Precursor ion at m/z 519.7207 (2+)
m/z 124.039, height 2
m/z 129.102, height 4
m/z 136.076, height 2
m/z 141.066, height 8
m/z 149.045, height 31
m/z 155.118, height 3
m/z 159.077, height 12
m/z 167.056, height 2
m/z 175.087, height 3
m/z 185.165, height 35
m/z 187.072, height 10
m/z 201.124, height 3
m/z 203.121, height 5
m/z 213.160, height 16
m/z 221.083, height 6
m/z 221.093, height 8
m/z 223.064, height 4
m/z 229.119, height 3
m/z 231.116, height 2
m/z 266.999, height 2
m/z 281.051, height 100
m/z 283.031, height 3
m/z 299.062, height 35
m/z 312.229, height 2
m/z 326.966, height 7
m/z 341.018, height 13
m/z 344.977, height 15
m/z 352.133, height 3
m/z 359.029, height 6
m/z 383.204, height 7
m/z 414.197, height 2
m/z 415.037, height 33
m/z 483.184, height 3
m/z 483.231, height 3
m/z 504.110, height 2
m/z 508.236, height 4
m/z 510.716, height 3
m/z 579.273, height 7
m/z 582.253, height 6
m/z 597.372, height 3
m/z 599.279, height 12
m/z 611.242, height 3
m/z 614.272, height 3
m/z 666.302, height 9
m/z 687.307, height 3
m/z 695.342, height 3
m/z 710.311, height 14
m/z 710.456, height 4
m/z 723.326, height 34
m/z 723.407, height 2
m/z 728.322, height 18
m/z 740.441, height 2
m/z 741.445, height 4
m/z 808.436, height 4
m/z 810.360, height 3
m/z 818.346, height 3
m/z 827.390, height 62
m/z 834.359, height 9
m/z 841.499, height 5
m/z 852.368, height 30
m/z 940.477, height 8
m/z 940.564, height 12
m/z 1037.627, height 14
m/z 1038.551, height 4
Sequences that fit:
1. GEEGSARMW[Oxidation]	80%
2. GEEGSARM[Oxidation]W	20%
The site of the modification is ambiguous.
Precursor neutral mass: 1037.427 Da
Marked peaks for the leading candidate: y1 221.093, y2 352.133, y3 508.236, y4 579.273, y5 666.302, y6 723.326, y7 852.368, b2 187.072, b7 687.307, b8 818.346, y7-H2O 834.359, a2 159.077, prec-H2O^2 510.716
Probably mixed in: VLVESEHQV, charge 2, m/z 520.28; its peaks: b2 213.160, b3 312.229, y3 383.204, y5 599.279, y6 728.322, y7 827.390, y8 940.477

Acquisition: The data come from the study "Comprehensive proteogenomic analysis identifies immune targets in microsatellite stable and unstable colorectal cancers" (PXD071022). Organism(s): Homo sapiens. Protease digestion: not performed. MS used: Orbitrap Ascend.